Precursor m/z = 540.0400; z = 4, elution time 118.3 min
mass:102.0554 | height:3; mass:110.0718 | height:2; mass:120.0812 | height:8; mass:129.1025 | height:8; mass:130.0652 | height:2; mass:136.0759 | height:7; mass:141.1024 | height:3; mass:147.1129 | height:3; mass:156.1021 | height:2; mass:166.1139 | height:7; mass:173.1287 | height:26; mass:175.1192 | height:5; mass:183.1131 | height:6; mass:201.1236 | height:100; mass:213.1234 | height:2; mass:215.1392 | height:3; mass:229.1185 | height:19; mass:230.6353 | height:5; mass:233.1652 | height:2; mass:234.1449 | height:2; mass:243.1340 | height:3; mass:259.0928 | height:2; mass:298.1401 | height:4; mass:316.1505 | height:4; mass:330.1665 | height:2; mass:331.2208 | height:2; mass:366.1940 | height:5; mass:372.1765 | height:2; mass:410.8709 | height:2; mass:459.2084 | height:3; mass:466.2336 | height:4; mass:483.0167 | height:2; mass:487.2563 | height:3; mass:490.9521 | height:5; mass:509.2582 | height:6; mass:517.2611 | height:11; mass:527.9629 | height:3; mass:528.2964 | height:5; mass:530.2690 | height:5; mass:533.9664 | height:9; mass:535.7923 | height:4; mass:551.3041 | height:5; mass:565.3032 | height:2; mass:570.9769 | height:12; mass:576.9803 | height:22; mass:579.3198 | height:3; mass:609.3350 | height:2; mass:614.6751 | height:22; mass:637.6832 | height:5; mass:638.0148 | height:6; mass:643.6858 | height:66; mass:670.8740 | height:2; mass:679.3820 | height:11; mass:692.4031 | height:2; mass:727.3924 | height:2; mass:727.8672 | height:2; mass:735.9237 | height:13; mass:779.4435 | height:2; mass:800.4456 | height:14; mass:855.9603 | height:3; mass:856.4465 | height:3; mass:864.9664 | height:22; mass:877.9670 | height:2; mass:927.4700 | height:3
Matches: {"DLSLEEIQKKLEAAEERR": "90%"}
Elemental formula: C91H157N27O33
Calculated mass: 2156.1437 Da
Precursor error: -5.9 ppm
Matched intensity: 71%
Measured neutral mass: 2156.131 Da
Peak labels:
m/z 102.06: immonium E
m/z 166.11: y2^2
m/z 175.12: y1
m/z 201.12: a2
m/z 215.14: int LE-CO
m/z 229.12: b2
m/z 230.64: y3^2
m/z 243.13: int LE
m/z 259.09: int EE
m/z 298.14: b3-H2O
m/z 316.15: b3
m/z 330.17: int SLE
m/z 331.22: y2
m/z 366.19: y6^2
m/z 372.18: int LEE
m/z 459.21: int SLEE
m/z 483.02: y16^4
m/z 487.26: y8^2
m/z 490.95: y12^3
m/z 533.97: y13^3
m/z 535.79: precursor-NH3^4
m/z 551.30: y9^2
m/z 576.98: y14^3
m/z 614.68: y15^3
m/z 643.69: y16^3
m/z 670.87: y11-NH3^2
m/z 679.38: y11^2
m/z 735.92: y12^2
m/z 800.45: y13^2
m/z 855.96: y14-H2O^2
m/z 856.45: y14-NH3^2
m/z 864.97: y14^2

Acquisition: The sample was prepared from Homo sapiens. Sample details: strain: K562; material: cytoplasmic fraction; extract: total protein; method: nanoLC-MS/MS Q Exactive Plus, data-dependent. Cleavage enzyme: trypsin. Precursors were fragmented using HCD.